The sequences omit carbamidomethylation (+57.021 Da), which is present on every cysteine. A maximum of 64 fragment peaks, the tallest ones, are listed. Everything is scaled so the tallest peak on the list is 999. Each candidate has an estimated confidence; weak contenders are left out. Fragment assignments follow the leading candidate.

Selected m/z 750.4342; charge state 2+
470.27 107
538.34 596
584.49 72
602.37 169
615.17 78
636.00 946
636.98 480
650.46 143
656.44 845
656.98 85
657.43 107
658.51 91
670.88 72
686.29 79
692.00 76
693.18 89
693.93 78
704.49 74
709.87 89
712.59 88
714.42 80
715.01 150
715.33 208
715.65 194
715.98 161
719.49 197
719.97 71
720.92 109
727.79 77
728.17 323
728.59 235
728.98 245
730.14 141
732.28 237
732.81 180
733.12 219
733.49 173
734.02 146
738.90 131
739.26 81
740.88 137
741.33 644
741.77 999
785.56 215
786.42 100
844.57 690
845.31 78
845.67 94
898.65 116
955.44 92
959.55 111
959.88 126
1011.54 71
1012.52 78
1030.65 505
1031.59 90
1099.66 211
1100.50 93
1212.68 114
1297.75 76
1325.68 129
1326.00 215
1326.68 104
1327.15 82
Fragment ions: b4 (470.27), y5-18 (584.49), y5 (602.37), y11^2 (650.46), b6 (656.44), y12-18^2 (692.00), y6 (715.33), parent-18^2 (741.77), b7 (785.56), b7+i (786.42), y7 (844.57), b8 (898.65), y8 (959.55), y9-18 (1012.52), y9 (1030.65), y9+i (1031.59), b10 (1099.66), b10+i (1100.50), b11 (1212.68), a12 (1297.75), b12 (1326.00)
First choice: VTIRADEISNIIR (99%)
Mods: none | Chemical formula: C64H114N20O21 | Precursor error: +4.7 ppm | Matched intensity: 41% | Bonds covered: 9 of 12 | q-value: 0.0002 | Protein's organism: Arabidopsis thaliana

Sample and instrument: The biological material was derived from Arabidopsis thaliana. Peptides were produced with trypsin as the protease. MS2 spectra: CID, acquired on Orbitrap Fusion. Fragments were measured at unit resolution, so match them within 0.5 m/z.